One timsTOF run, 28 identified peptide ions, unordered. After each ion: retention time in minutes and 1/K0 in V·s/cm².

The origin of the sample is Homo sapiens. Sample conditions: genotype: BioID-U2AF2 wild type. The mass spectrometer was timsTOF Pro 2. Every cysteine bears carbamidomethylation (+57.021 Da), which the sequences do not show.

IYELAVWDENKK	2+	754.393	60.8	1.122
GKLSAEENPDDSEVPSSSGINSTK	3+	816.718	43.3	0.948
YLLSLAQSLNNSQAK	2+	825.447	71.9	1.172
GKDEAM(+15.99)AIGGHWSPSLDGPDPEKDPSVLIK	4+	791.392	67.8	1.005
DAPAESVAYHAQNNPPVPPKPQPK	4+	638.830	45.9	0.987
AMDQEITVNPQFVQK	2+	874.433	63.6	1.110
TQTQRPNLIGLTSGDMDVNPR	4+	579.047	65.0	0.921
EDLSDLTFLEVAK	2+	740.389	87.9	1.021
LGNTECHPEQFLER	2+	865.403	50.2	1.105
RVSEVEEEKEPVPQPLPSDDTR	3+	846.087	47.9	1.032
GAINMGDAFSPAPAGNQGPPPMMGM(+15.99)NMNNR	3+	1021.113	76.3	1.034
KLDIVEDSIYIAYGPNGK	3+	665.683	76.6	0.952
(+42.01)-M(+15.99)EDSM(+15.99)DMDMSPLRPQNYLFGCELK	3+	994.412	90.9	1.066
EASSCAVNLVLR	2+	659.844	60.8	1.026
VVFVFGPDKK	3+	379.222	55.3	0.747
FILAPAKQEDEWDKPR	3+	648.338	56.0	0.978
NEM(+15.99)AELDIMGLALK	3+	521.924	74.5	0.836
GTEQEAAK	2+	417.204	8.6	0.765
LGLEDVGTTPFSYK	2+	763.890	77.1	1.040
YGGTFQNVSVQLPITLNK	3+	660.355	85.0	0.929
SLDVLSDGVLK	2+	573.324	71.4	0.910
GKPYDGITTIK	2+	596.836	40.5	0.962
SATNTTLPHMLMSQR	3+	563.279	56.1	0.858
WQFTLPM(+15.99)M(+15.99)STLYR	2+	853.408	82.0	1.097
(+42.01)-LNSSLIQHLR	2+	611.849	59.1	1.002
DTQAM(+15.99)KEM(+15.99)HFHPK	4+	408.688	29.2	0.737
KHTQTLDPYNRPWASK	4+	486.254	35.7	0.839
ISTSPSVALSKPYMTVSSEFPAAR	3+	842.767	75.2	1.015